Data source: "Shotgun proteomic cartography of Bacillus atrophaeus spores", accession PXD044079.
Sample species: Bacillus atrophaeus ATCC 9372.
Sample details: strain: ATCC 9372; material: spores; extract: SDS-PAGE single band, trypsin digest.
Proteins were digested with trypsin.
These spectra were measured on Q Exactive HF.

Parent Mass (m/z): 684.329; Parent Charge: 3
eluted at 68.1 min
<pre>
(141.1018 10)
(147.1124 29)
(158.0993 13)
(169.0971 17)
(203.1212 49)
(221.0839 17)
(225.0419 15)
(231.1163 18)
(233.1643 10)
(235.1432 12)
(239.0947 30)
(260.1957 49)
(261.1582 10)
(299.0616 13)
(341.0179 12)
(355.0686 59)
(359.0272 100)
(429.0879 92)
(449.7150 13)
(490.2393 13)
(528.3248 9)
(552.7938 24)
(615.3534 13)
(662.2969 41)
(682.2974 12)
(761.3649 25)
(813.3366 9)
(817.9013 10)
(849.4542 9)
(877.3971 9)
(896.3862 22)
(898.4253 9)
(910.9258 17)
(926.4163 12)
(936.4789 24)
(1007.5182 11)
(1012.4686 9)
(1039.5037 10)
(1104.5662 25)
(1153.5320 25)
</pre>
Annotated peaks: 147.1124 y1, 260.1957 y2, 662.2969 y6, 761.3649 y7, 898.4253 y8, 449.7150 y8^2+, 1012.4686 y9, 817.9013 y14^2+, 910.9258 y16^2+, 231.1163 b2, 682.2974 b6, 813.3366 b7, 926.4163 b8, 1039.5037 b9, 1153.5320 b10, 896.3862 b16^2+, 203.1212 a2
Best hit: MVADHQMLLNHVGDDDLK
Confidence in the match: secure, 99%
Modified residues: none; Explained intensity: 40%; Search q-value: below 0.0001; Taxon: Bacillus atrophaeus; Measured neutral mass: 2049.965 Da; Order not shown by the fragments: M1-V2, A3-D4, H5-Q6, G13-D16